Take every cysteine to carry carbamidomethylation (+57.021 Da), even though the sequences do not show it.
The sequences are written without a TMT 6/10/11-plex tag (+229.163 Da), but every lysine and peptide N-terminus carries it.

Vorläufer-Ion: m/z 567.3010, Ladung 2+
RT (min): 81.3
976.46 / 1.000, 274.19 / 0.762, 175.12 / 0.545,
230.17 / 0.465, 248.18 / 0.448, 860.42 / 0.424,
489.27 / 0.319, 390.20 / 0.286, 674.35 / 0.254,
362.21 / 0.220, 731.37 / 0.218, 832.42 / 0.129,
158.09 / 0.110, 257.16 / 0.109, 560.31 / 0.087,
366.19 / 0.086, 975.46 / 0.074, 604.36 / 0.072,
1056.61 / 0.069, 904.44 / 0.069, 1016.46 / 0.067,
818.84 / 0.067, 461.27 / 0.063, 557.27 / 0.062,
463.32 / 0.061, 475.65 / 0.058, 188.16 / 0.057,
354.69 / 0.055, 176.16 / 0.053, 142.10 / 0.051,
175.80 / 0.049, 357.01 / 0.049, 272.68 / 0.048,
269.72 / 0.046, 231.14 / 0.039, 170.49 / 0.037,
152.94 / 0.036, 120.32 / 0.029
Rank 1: CVANGEVR
ID confidence: 99%
Precursor error: +1.1 ppm
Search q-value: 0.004
Measured neutral mass: 1132.587 Da
Specificity: one end was not made by the enzyme
Order not fixed by the main ion series: none
Interpreted peaks: y1 (175.12), y2 (274.19), b1 (390.20), b2 (489.27), b3 (560.31), b4 (674.35), b5 (731.37), b6 (860.42), y1-17 (158.09), y2-17 (257.16), y5-17 (557.27), a1 (362.21), a2 (461.27), a6 (832.42), whole tag (230.17)

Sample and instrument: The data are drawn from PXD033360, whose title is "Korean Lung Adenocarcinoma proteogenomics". The sample analysed here came from Homo sapiens. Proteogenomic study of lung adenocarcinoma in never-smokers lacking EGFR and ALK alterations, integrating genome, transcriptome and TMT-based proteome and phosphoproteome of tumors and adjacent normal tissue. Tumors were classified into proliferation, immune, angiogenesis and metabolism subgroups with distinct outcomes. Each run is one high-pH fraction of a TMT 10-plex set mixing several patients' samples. Sample conditions: material: lung tissue; clinical group: never-smoker lung adenocarcinoma without EGFR or ALK alteration; extract: tryptic peptides, high-pH reversed-phase fraction, global proteome; fraction: 24. The peptides result from digestion with trypsin. Mass spectrometer Q Exactive, fragmentation HCD.